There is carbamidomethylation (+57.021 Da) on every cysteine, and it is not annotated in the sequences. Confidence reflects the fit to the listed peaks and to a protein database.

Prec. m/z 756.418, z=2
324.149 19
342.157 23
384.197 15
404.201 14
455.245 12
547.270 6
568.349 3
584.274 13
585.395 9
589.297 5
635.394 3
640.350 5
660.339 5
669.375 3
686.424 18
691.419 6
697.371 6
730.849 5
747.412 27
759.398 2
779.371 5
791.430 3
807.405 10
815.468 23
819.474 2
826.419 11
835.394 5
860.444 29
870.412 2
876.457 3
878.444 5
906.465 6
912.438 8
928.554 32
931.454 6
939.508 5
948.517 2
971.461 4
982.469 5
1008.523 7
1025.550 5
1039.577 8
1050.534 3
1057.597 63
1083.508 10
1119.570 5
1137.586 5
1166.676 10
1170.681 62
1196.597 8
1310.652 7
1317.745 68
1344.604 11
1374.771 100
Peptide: HGFIEIETPILSR
Probability correct: 99%
PTMs: none
Theoretical neutral mass: 1510.8144 Da
Matched intensity: 65%
Bonds covered: 7 of 12
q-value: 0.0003
Precursor neutral mass: 1510.821 Da
Residues whose order the peaks leave open: T8-R13
Assignments: b3-H2O = 324.149 | b3 = 342.157 | b4 = 455.245 | y5-NH3 = 568.349 | a6 = 669.375 | y6 = 686.424 | b6 = 697.371 | precursor-H2O^2 = 747.412 | y7 = 815.468 | b7 = 826.419 | y8 = 928.554 | y9-H2O = 1039.577 | y9 = 1057.597 | y10 = 1170.681 | y11 = 1317.745 | y12 = 1374.771

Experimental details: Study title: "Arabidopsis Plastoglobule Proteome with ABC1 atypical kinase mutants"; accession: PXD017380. The sample was obtained from Arabidopsis thaliana. The protein sample was treated with trypsin for digestion. What were the spectra measured on? Q Exactive.